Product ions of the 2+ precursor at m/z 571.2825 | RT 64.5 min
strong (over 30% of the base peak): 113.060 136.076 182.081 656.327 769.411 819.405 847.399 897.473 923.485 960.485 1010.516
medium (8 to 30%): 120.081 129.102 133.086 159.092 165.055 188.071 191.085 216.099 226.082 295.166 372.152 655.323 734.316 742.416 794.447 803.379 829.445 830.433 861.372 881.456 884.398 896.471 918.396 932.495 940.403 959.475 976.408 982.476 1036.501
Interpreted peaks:
182.081  y1 +Y
295.166  y2 +L
794.447  y6
923.485  y7 +E
1010.516  y8 +S
734.316  b6
847.399  b7 +L
960.485  b8 +L
191.085  a2
819.405  a7
932.495  a8
136.076  Y immonium
Best match: MSEERTLLY - very strong, 99%
Molecular formula: C49H80N12O17S; Error: +1.7 ppm; Share of listed intensity explained: 52%; Bond coverage: 6 of 8; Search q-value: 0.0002; Neutral mass: 1140.550 Da

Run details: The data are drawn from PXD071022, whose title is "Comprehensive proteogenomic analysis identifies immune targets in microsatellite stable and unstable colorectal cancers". Sample organism: Homo sapiens. Proteolytic digestion was not part of the sample preparation. Data acquired on Orbitrap Ascend.